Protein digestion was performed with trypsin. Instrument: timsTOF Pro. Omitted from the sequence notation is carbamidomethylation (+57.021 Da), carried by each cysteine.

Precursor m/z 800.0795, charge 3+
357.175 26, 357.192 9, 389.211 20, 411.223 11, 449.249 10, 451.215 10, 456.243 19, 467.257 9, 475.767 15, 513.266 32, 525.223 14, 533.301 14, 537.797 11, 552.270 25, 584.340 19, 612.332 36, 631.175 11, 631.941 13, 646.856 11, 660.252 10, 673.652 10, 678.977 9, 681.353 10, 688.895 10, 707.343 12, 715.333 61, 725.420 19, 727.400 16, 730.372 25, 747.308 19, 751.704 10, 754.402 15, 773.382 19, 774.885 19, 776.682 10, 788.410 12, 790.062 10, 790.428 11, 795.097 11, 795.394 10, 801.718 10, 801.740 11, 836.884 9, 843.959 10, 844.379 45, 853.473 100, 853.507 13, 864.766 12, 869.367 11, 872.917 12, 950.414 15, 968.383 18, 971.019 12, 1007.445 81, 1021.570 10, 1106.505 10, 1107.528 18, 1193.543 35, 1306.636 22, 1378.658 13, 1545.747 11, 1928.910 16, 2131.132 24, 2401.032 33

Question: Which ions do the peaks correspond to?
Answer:
389.211  y3
552.270  y4
715.333  y5
844.379  y6
1007.445  y7
1106.505  y8
1193.543  y9
1306.636  y10
1545.747  y13
773.382  y13 2+
681.353  y18 3+
357.175  b3
456.243  b4
513.266  b5
612.332  b6
725.420  b7
853.473  b8
1021.570  b10
584.340  a6

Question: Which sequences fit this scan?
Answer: VQEVGVLQPAAISVYEYYNQK
Estimated confidence: almost certain, 99%